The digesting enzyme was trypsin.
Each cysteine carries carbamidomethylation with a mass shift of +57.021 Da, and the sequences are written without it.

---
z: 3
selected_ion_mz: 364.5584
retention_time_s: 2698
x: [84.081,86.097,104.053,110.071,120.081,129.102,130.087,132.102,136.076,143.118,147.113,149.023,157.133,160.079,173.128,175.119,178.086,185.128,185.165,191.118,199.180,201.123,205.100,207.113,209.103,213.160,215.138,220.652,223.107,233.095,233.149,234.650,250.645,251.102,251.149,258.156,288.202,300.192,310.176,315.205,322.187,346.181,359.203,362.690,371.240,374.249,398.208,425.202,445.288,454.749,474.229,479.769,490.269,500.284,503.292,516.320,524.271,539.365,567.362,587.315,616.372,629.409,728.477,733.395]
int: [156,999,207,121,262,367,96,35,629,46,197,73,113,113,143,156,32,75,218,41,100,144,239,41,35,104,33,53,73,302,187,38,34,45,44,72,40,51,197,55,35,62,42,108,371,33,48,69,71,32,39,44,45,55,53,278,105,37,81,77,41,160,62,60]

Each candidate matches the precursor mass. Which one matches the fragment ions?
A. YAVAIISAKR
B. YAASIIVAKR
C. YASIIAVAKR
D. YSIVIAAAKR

Option: D; peptide: YSIVIAAAKR. b and y ions matched in the spectrum: 2 for A, 2 for B, 2 for C and 8 for D.

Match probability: 99%
Annotation: K-NH3 immonium at 84.081, L/I immonium at 86.097, Y immonium at 136.076, y1 at 175.119, a2 at 223.107, b2-H2O at 233.095, b2 at 251.102, internal SIV at 300.192, y6++ at 315.205, b3-H2O at 346.181, y3 at 374.249, y4 at 445.288, y5 at 516.320, y6 at 629.409, y7 at 728.477